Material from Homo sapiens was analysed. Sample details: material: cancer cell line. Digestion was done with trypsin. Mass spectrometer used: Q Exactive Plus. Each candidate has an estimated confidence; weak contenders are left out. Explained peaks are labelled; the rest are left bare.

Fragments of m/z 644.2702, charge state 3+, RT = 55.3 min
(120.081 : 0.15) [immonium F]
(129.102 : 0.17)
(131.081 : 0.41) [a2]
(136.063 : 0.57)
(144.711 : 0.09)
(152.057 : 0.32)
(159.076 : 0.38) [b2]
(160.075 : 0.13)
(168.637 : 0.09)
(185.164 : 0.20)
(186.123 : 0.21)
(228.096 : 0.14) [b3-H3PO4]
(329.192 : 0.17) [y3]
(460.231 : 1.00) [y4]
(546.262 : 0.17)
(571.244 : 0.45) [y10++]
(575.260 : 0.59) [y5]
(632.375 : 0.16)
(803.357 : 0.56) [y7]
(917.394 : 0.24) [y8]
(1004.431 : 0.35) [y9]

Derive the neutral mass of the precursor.
1929.789 Da, i.e. (m/z − 1.00728) × 3.

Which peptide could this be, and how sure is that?
SAS[+79.9663]FFAVHSNPMDMPGR (0.90); else S[+79.9663]ASFFAVHSNPMDMPGR (0.05)
Too few site-determining ions to place the modification firmly.